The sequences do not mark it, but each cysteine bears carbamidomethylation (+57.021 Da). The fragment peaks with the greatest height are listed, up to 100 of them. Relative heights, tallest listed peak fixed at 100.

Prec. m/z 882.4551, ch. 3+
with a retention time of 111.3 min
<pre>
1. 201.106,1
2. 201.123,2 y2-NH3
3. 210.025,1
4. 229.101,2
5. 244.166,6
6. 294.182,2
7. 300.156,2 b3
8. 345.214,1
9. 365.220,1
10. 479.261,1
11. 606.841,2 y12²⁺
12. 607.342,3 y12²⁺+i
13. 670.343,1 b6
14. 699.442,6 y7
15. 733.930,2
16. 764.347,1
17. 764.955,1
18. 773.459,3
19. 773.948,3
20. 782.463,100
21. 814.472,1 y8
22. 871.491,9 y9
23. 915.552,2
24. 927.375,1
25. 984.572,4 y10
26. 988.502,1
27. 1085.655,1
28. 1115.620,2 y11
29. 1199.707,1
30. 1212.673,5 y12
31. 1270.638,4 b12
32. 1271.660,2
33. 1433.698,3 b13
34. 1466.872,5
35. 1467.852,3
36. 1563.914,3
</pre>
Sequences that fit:
1) ADIEQLSGNKVDYPMIGDPTLAVAK	0.90
Mods: none; Elemental formula: C116H189N29O39S; Monoisotopic mass: 2644.3418 Da; Mass error: +0.6 ppm; Intensity explained: 23%; Backbone bonds with an ion: 9 of 24; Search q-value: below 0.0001

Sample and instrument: Digest: trypsin. What were the spectra measured on? Q Exactive.